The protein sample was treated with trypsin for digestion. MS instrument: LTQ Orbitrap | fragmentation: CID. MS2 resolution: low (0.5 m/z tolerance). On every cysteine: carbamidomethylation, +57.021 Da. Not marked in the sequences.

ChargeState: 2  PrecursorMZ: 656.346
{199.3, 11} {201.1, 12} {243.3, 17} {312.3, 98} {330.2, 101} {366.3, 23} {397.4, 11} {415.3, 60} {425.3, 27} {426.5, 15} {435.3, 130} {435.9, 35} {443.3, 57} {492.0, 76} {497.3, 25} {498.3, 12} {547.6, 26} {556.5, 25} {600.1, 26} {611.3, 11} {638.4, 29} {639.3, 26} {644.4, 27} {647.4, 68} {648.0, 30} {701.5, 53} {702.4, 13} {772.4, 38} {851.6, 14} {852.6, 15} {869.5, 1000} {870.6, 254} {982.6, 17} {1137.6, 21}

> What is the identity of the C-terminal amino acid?
Arginine, symbol R.

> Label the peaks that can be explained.
497.3 is y4, 644.4 is y5 +F, 701.5 is y6 +G, 772.4 is y7 +A, 869.5 is y8 +P, 435.3 is y8++, 492.0 is y9++ +I, 556.5 is y10++ +E, 600.1 is y11++ +S, 330.2 is b3 +LSE, 443.3 is b4 +I, 611.3 is b6 +PA, 1137.6 is b11, 366.3 is y3-NH3, 425.3 is b4-H2O, 415.3 is a4, 312.3 is y2 or b3-H2O, 647.4 is prec-H2O++, 702.4 is y6 isotope, 870.6 is y8 isotope

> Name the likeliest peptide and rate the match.
LSEIPAGFNAHR
Confidence in the match: 99%

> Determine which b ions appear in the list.
b3, b4, b6 and b11.

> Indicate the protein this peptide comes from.
2-oxoglutarate dehydrogenase E1 component (GFL91_12770, A0A8I2GY11, Rhizobium leguminosarum), residues 610 to 621.

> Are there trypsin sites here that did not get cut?
Zero missed sites.

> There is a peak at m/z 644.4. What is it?
The identity of the m/z 644.4 peak is y5: the last 5 residues (FNAHR), charge 1+.